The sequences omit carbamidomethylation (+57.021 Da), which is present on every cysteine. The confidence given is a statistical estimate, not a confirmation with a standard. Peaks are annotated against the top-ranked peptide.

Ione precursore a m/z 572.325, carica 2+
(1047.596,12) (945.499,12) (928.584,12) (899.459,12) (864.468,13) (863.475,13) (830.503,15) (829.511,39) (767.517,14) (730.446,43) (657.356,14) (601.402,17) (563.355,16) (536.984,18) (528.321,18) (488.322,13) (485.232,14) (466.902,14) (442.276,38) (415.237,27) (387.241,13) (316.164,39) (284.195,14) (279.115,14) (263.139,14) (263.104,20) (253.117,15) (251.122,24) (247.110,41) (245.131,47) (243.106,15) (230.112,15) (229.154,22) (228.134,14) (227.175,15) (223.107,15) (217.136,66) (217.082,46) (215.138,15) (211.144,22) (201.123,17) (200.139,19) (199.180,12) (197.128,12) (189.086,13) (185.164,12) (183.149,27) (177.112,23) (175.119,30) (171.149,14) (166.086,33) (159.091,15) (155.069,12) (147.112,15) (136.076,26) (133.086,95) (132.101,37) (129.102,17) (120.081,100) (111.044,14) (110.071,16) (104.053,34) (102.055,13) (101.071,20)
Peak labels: 132.10: y1 +L, 245.13: b2 +ML, 316.16: b3 +A, 415.24: b4 +V, 528.32: b5 +L, 657.36: b6 +E, 899.46: b8 +QN, 227.18: y2-H2O, 217.14: a2, 387.24: a4, 101.07: immonium Q, 102.06: immonium E, 104.05: immonium M
Peptide call: MLAVLEQNIL
Posterior probability: 0.99
Elemental formula: C51H90N12O15S
Intensity explained: 24%
Bond coverage: 7 of 9
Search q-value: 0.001
Termini: one end was not made by the enzyme

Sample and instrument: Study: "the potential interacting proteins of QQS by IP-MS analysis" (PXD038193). In terms of species, the sample is from Arabidopsis thaliana. The study looks for proteins that interact with QQS in Arabidopsis anthers at flower stages 12-15. Anthers from plants overexpressing tagged QQS (35S:QQS-Flag or 35S:QQS-GFP) and from wild type were immunoprecipitated with anti-FLAG or anti-GFP and analysed by MS. Wild type serves as the background control for each tag. Conditions of this sample: material: anthers; time: flower stage 12-15; genotype: QQS overexpression (35S:QQS-Flag); extract: anti-FLAG immunoprecipitation. enzyme=trypsin. Data were collected with HCD fragmentation on LTQ.